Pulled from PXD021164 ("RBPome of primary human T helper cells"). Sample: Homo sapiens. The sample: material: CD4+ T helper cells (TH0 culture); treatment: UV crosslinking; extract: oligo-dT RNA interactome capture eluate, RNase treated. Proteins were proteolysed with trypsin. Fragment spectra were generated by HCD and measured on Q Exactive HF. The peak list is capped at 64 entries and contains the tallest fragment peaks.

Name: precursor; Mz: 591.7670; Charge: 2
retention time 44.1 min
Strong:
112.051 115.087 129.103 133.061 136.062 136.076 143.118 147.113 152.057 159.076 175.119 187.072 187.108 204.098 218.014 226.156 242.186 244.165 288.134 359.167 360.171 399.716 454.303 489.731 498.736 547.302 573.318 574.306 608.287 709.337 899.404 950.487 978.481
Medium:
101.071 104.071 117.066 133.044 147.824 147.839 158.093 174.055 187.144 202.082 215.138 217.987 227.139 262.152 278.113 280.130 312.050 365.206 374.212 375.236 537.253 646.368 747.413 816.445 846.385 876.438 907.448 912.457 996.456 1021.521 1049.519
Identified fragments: y(1) +K at 147.113, y(5) at 537.253, y(6) +A at 608.287, y(7) +T at 709.337, y(8) +W[+3.9949] at 899.404, y(9) +P at 996.456, y(9)²⁺ at 498.736, b(2) +DA at 187.072, y(1)-H2O at 129.103, y(9)-H2O²⁺ at 489.731, a(2) at 159.076
Interpretation: DAPW[+3.9949]TASSSEK (strong)
Modifications: oxidation to kynurenine on W4 | Elemental formula: C49H75N13O21 | Monoisotopic mass: 1181.5200 Da | Error: -0.5 ppm | Cleavages seen: 6 of 10 | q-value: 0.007 | Protein: Vigilin (HDLBP, Q00341) | Residues: 1230-1240